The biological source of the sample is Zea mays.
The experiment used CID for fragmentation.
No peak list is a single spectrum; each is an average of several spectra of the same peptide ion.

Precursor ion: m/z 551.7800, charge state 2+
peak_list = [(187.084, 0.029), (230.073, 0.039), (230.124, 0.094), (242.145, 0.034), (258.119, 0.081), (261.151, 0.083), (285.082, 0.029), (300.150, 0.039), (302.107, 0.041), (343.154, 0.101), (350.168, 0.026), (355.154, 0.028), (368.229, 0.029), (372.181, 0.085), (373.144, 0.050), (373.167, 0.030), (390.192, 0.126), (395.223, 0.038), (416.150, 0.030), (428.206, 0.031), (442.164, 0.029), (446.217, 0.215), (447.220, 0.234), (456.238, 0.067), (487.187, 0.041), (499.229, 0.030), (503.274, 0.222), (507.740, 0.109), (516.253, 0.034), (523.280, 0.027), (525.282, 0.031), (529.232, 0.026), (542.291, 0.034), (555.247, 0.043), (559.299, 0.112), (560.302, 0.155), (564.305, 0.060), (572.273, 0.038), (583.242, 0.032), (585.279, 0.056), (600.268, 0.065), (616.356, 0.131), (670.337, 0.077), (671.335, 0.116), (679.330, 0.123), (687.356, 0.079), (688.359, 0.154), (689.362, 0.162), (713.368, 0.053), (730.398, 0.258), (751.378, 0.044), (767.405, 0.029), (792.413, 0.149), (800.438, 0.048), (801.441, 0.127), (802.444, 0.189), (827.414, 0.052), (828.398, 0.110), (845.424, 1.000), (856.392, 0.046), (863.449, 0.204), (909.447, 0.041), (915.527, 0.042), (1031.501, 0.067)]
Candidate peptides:
* AWDNLLENK | 99%
Calculated mass: 1101.5455 Da | Matched intensity: 50% | Residues whose order the peaks leave open: N8-K9
Matched peaks: 230.073 int DN, 230.124 a2, 258.119 b2, 261.151 y2, 302.107 int WD, 343.154 int DNL, 372.181 y3-18, 373.144 b3, 373.167 y3-17, 390.192 y3, 416.150 int WDN, 456.238 int DNLL, 487.187 b4, 503.274 y4, 507.740 y8-17^2, 516.253 y8^2, 529.232 int WDNL, 572.273 a5, 583.242 b5-17, 600.268 b5, 616.356 y5, 730.398 y6, 827.414 y7-18, 828.398 y7-17, 845.424 y7, 1031.501 y8